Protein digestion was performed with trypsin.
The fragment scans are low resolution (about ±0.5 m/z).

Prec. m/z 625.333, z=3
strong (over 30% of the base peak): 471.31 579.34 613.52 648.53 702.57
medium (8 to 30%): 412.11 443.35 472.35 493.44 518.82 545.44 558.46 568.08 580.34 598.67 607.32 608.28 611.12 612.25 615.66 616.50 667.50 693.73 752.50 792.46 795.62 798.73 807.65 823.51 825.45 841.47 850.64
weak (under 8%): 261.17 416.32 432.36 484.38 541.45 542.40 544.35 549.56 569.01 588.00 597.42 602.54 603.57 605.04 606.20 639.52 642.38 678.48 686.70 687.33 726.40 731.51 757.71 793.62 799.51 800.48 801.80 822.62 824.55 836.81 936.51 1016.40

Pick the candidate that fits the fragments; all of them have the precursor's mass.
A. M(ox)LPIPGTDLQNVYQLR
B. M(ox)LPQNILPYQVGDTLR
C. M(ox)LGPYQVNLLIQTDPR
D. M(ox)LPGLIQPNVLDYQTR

Option A.

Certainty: very strong
Ion assignments:
416.32 → y3
579.34 → y4
678.48 → y5
792.46 → y6
702.57 → y12²⁺
807.65 → y14²⁺
261.17 → b2
471.31 → b4
726.40 → b7
841.47 → b8
598.67 → b11²⁺
648.53 → b12²⁺
850.64 → b15²⁺
607.32 → b6-H2O
823.51 → b8-H2O
936.51 → b9-H2O
443.35 → a4
472.35 → b4 iso1
580.34 → y4 iso1
608.28 → b6-H2O iso1
793.62 → y6 iso1
824.55 → b8-H2O iso1